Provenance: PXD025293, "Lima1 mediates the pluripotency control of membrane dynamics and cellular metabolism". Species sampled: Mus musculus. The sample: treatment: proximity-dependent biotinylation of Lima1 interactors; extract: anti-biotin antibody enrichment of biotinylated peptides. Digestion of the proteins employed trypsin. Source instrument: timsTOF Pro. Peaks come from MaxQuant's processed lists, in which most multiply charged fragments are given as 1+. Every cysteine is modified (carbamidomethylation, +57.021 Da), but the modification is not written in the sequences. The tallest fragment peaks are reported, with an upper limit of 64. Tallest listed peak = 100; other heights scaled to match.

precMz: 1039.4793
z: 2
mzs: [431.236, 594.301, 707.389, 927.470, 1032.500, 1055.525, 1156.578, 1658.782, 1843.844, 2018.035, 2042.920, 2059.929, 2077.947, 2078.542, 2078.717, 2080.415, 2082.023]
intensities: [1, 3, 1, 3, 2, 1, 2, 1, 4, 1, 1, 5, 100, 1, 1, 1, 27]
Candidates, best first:
1) FSGEGSDELTQGYIYFHK, 0.90
Modifications: none
Formula: C95H132N22O31
Monoisotopic mass: 2076.9429 Da
Precursor error: +0.6 ppm
Share of listed intensity explained: 73%
Bond coverage: 7 of 17
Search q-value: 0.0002
Taxon: Mus musculus
Observed mass: 2076.944 Da
Cleavage: one end was not made by the enzyme
Peak identities: 431.236 = y3; 594.301 = y4; 707.389 = y5; 927.470 = y7; 1055.525 = y8; 1156.578 = y9; 1843.844 = y16; 2077.947 = parent